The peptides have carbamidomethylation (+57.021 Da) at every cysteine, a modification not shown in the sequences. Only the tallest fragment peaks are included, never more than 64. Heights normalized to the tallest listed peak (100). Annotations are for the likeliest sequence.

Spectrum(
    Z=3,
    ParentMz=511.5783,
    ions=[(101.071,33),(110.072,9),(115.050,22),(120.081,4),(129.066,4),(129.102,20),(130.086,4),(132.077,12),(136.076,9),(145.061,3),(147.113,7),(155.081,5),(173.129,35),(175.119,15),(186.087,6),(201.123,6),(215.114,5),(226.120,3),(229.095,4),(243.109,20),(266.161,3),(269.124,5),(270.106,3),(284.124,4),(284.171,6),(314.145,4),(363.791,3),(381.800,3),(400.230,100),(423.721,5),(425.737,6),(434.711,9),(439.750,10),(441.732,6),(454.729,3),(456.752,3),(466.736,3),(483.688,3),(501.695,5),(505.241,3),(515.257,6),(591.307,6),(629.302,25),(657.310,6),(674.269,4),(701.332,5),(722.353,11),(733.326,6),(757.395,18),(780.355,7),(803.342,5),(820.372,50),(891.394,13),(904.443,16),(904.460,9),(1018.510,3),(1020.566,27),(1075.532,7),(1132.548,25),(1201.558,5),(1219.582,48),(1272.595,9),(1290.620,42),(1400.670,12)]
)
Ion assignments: 101.071 [immonium Q] | 115.050 [b2] | 120.081 [immonium F] | 145.061 [int(SG)] | 175.119 [y1] | 186.087 [int(GQ)] | 215.114 [a3] | 226.120 [int(PQ)] | 229.095 [int(GGN)] | 243.109 [b3] | 314.145 [b4] | 400.230 [y3] | 505.241 [int(FKND)] | 515.257 [y4] | 629.302 [y5] | 701.332 [y13-NH3++] | 757.395 [y6] | 904.460 [y7] | 1018.510 [y8] | 1075.532 [y9] | 1132.548 [y10] | 1201.558 [y11-H2O] | 1219.582 [y11] | 1272.595 [y12-H2O] | 1290.620 [y12] | 1400.670 [y13-H2O]
Putative peptide: GGQASGGNFKNDPQR 0.99
Elemental formula: C62H97N23O23; Monoisotopic mass: 1531.7128 Da; Error: +0.2 ppm; Bonds covered: 12 of 14; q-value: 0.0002; Observed mass: 1531.713 Da

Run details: The digest was prepared with trypsin. Multiply charged fragments may be listed at their singly charged m/z, since the data were charge-deconvoluted.